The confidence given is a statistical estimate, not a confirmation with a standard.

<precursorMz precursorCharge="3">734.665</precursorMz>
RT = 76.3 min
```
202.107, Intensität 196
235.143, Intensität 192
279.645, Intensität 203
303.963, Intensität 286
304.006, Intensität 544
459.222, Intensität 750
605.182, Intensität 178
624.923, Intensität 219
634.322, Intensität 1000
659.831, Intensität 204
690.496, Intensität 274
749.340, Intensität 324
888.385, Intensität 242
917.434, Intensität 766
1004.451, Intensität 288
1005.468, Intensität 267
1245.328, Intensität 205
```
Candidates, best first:
* QAMDQISGGYFSPADPDQFK [highly likely]
Monoisotopic mass: 2200.9735 Da; Matched intensity: 55%; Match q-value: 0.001
Peaks accounted for: y(8)²⁺ at 459.222 | y(5) at 634.322 | y(6) at 749.340 | b(9) at 888.385 | y(8) at 917.434 | y(9) at 1004.451

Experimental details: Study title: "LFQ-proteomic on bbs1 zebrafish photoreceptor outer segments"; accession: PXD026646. Organism of origin: Danio rerio. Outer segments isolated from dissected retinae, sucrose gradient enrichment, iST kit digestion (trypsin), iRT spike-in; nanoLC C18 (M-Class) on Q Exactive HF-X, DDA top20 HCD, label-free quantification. Experimental condition: material: photoreceptor outer segments (retina); genotype: wild type sibling; time: adult, 5 months; extract: sucrose gradient enriched outer segments. Digestion: trypsin. The spectra were recorded with HCD fragmentation.